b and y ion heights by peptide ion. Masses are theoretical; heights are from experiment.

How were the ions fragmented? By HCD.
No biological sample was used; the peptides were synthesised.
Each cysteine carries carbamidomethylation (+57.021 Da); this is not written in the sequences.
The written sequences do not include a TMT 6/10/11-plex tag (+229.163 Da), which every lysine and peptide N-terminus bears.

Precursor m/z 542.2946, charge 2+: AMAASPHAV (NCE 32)
189.123	40	y2
301.207	30	b1
326.182	80	y3
423.235	90	y4
448.237	999	b7++
483.755	370	b8++
503.285	40	b3
574.322	160	b4
661.354	659	b5
758.407	40	b6

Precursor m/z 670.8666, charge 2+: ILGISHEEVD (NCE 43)
134.045	50	y1
233.113	80	y2
343.254	470	b1
425.771	350	b6++
456.338	260	b2
490.292	320	b7++
513.360	779	b3
554.814	90	b8++
626.444	589	b4
628.257	10	y5
713.476	999	b5
850.535	20	b6

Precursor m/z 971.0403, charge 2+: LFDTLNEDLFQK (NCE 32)
343.254	689	b1
376.276	723	y1
490.323	241	b2
504.334	413	y2
605.350	999	b3
651.403	241	y3
706.397	207	b4
764.487	517	y4
819.481	138	b5
879.514	172	y5
933.524	103	b6
1008.556	69	y6
1062.567	103	b7
1122.599	207	y7
1177.594	276	b8
1235.683	69	y8
1290.678	69	b9
1336.731	207	y9
1437.746	34	b10
1451.758	69	y10
1598.826	69	y11

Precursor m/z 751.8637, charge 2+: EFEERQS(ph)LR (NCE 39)
175.119	999	y1
288.203	410	y2
359.213	819	b1
460.737	300	b5++
506.281	310	b2
524.767	100	b6++
635.324	809	b3
764.366	490	b4
920.468	200	b5
1048.526	70	b6

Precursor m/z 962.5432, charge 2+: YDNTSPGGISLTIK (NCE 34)
376.276	999	y1
393.234	290	b1
489.360	330	y2
508.260	779	b2
557.855	30	y9++
590.407	400	y3
622.303	240	b3
703.492	130	y4
723.351	310	b4
790.524	310	y5
810.383	629	b5
903.608	50	y6
960.629	90	y7
964.457	50	b7
1017.651	50	y8
1021.479	130	b8
1114.703	460	y9
1134.563	120	b9
1201.735	120	y10
1221.595	70	b10
1302.783	50	y11
1334.679	50	b11
1416.826	100	y12
1435.727	50	b12
1531.853	40	y13
1548.811	30	b13

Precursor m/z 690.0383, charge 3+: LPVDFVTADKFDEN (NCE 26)
133.061	180	y1
262.103	100	y2
343.254	130	b1
524.199	140	y4
584.788	150	y8++
654.402	539	b4
772.958	999	b10++
801.471	799	b5
846.492	370	b11++
881.457	120	y5
900.539	190	b6
904.006	250	b12++
968.527	180	b13++
996.484	260	y6
1067.521	170	y7
1168.568	250	y8

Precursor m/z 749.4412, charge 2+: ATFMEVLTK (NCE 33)
301.207	729	b1
376.276	589	y1
402.255	539	b2
477.323	749	y2
549.323	500	b3
590.407	719	y3
680.364	410	b4
689.476	529	y4
809.406	999	b5
818.518	430	y5
908.475	819	b6
949.559	480	y6
1021.559	559	b7
1096.627	420	y7
1122.607	290	b8
1197.675	529	y8